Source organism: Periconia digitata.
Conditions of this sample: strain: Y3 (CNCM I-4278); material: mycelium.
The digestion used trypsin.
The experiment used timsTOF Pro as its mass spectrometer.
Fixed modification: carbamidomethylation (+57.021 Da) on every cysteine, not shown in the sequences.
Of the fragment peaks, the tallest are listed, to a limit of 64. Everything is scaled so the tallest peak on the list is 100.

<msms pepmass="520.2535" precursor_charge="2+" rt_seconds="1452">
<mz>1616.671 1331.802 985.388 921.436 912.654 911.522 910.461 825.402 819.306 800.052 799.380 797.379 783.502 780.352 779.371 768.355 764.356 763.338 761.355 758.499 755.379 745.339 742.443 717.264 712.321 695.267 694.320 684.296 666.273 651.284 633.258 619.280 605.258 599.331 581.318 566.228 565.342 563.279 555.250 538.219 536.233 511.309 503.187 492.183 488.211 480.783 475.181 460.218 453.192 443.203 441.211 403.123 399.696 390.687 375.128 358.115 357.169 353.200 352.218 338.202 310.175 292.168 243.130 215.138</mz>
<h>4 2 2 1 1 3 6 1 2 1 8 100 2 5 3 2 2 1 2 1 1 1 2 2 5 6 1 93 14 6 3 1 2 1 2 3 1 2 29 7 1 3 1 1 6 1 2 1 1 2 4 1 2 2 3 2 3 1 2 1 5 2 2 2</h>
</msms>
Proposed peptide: ELLENMYK [0.99]
Formula: C46H74N10O15S
Monoisotopic mass: 1038.5056 Da
Precursor error: -12.6 ppm
Explained intensity: 71%
Bonds covered: 6 of 7
Source protein: Vacuolar protein sorting-associated protein 1 (PDIGIT_LOCUS2932, A0A9W4U4V0)
Location: 748-755
Precursor neutral mass: 1038.492 Da
Order not shown by the fragments: Y7-K8
Ions assigned: 310.18 y2 +YK | 441.21 y3 +M | 555.25 y4 +N | 684.30 y5 +E | 797.38 y6 +L | 910.46 y7 +L | 243.13 b2 +EL | 538.22 y4-NH3 | 779.37 y6-H2O | 780.35 y6-NH3 | 338.20 b3-H2O | 712.32 b6-H2O | 215.14 a2 | 375.13 internal ENM | 488.21 internal LENM